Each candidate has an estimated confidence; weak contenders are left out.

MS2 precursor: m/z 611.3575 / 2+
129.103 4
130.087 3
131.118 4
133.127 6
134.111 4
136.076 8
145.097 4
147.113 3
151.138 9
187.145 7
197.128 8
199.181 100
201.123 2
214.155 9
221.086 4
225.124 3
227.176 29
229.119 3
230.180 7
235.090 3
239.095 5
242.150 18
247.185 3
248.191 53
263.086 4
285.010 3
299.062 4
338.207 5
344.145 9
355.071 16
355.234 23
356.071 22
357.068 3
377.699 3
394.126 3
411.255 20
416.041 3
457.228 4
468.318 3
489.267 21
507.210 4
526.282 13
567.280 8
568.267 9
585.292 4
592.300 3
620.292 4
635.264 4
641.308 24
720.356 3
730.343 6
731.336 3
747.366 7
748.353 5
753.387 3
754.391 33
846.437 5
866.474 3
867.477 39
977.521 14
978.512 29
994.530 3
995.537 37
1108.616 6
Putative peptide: IIQLLDDYPK[Label:2H(4)]
Confidence: 99%
Precursor error: +4.1 ppm
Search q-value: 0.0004
Neutral mass: 1220.700 Da
Labelled peaks:
y1 +K[Label:2H(4)]: 151.138
y2 +P: 248.191
y3 +Y: 411.255
y4 +D: 526.282
y5 +D: 641.308
y6 +L: 754.391
y6^2: 377.699
y7 +L: 867.477
y8 +Q: 995.537
y9 +I: 1108.616
b2 +II: 227.176
b3 +Q: 355.234
b4 +L: 468.318
y1-H2O: 133.127
y1-NH3: 134.111
y2-H2O: 230.180
y8-H2O: 977.521
y8-NH3: 978.512
y8-H2O^2: 489.267
b3-NH3: 338.207
a2: 199.181
int LD-CO: 201.123
int IQ-CO: 214.155
int LD: 229.119
int IQ: 242.150
int LDD: 344.145
int DDY: 394.126
int LLDD: 457.228
int LDDY: 507.210
Imm-Y: 136.076

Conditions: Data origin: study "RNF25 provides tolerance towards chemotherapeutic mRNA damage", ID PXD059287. Organism: Homo sapiens. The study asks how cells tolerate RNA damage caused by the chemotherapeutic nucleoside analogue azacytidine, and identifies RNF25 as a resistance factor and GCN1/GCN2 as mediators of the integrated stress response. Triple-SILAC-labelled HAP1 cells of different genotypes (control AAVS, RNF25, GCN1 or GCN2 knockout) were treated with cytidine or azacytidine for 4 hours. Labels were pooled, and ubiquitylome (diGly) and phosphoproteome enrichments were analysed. Sample details: strain: HAP1; material: cells; dose: 5 µM; time: 4 hours; extract: diGly (ubiquitin remnant) peptide enrichment. The enzyme used for digestion was trypsin. MS/MS on Q Exactive Plus, fragmentation by HCD.